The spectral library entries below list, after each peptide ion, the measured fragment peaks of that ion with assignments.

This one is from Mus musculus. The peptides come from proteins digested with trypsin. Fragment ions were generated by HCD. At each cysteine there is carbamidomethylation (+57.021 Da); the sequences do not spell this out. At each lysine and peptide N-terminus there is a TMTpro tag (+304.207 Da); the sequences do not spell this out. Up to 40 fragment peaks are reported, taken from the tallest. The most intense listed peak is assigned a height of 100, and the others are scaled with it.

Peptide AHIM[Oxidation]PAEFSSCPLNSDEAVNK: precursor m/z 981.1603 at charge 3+
183.1494:18 | 298.1404:14 <int(PAE)> | 305.2153:15 <tag ion> | 325.1871:19 <int(PLN)> |
376.2540:18 <b1> | 387.2194:45 <b4^2> | 388.2892:16 | 451.3207:70 <y1> |
471.2655:26 <b6^2> | 503.7893:15 | 513.3134:42 <b2> | 531.2940:17 |
535.7872:60 <b7^2> | 565.3661:100 <y2> | 577.3217:12 | 609.3201:25 <b8^2> |
626.3975:50 <b3> | 643.8333:20 <b9-H2O^2> | 664.4341:59 <y3> | 675.8553:12 |
678.3447:16 | 709.4349:32 <b4-CH4SO> | 721.8610:22 | 735.4715:45 <y4> |
762.8733:11 | 767.3650:14 <b11-H2O^2> | 773.4324:71 <b4> | 776.3683:16 <b11^2> |
811.4000:13 | 864.5150:28 <y5> | 882.4356:33 | 953.6144:28 |
963.5884:27 | 979.5421:19 <y6> | 1066.5737:32 <y7> | 1070.5702:18 <b7> |
1180.6124:28 <y8> | 1217.6389:12 <b8> | 1373.7208:16 <y10-NH3> | 1390.7559:29 <y10>
How sure: 0.99